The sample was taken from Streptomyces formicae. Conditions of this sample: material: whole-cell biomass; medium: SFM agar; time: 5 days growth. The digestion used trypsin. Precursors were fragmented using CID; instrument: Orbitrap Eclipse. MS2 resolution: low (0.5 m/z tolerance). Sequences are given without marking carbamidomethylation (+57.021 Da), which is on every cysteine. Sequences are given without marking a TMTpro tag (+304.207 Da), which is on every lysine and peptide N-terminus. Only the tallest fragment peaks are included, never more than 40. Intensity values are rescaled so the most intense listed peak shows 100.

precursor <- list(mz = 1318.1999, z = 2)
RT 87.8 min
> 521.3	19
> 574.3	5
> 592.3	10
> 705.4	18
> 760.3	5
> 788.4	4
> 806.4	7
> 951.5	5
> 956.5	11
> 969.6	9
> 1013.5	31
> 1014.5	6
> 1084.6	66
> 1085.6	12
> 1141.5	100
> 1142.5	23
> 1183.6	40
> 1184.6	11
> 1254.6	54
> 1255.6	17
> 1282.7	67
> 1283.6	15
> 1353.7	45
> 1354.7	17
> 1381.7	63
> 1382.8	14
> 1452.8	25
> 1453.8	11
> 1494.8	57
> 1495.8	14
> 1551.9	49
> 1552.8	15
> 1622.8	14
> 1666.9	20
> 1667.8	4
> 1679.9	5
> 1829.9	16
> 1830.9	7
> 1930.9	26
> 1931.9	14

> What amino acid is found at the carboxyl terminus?
Arginine [R].

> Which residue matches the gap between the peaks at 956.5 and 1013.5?
Spacing 57.0 -> glycine (G), residue mass 57.0.

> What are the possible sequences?
TDAITYDVVVIGAGPVGENVADR (very strong, 99%)

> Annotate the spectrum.
y(12) = 1141.5, b(9) = 1282.7, b(7) or y(11) = 1084.6, b(10) = 1381.7, b(11) = 1494.8, y(13) = 1254.6, y(16) = 1551.9, y(14) = 1353.7, b(8) = 1183.6, y(10) = 1013.5, y(19) = 1930.9, y(15) = 1452.8, y(12)+i = 1142.5, y(17) = 1666.9, b(2) = 521.3, b(4) = 705.4, y(13)+i = 1255.6, y(14)+i = 1354.7, y(18) = 1829.9, y(16)+i = 1552.8, b(9)+i = 1283.6, b(11)+i = 1495.8, b(13) = 1622.8, y(19)+i = 1931.9, b(10)+i = 1382.8, y(9) = 956.5, b(8)+i = 1184.6, y(15)+i = 1453.8, b(3) = 592.3, b(6) = 969.6, b(5) = 806.4, y(18)+i = 1830.9, y(10)+i = 1014.5, b(14) = 1679.9, b(6)-H2O = 951.5, y(7) = 760.3, b(5)-H2O = 788.4, y(17)+i = 1667.8

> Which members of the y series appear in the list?
y7, y9, y10, y12, y13, y14, y15, y16, y17, y18 and y19.

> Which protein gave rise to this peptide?
PF00070 family, FAD-dependent NAD(P)-disulfide oxidoreductase (KY5_7475, A0A291QM00), residues 2 to 24.

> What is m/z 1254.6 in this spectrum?
m/z 1254.6 corresponds to y(13), i.e. the last 13 residues (IGAGPVGENVADR), charge 1+.